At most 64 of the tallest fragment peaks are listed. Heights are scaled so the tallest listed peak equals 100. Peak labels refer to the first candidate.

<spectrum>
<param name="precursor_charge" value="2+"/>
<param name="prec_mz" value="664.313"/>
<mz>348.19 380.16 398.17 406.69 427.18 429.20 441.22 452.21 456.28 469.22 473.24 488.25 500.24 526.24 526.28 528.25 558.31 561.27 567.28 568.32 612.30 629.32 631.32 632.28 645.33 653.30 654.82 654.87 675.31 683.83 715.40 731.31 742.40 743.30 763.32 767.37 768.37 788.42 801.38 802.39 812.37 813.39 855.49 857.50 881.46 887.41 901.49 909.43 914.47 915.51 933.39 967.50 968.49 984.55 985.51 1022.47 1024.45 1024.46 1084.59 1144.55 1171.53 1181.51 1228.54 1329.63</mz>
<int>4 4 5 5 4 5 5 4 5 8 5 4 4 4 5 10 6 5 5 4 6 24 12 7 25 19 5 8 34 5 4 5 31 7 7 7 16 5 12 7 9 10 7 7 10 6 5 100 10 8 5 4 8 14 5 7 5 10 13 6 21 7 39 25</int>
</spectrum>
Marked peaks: y3 +YMK (441.22), y4 +S (528.25), y5 +F (675.31), y6 +H (812.37), y6^2+ (406.69), y7 +P (909.43), y8 +D (1024.46), y9 +F (1171.53), y10 +G (1228.54), b6 (653.30), b8 +FS (887.41), b10 +YM (1181.51), y6-17^2+ (398.17), internal PHFS (469.22), internal PHFSY (632.28), internal PHFSYM (763.32)
Match: VGFDPHFSYMK 99%
PTMs: none
Formula: C63H86N14O16S
Bonds covered: 9 of 10
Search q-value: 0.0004
Organism: Mus musculus
Specificity: one end was not made by the enzyme
Order not fixed by the main ion series: Y9-M10

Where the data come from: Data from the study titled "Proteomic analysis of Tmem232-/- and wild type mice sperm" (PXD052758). Organism: Mus musculus. The sample: material: sperm from caudal epididymis; time: 8 weeks old; multiplexed genotypes: Tmem232 knockout and wild type. Digest: trypsin. The instrument used was timsTOF Pro. Multiply charged fragments may be listed at their singly charged m/z, since the data were charge-deconvoluted.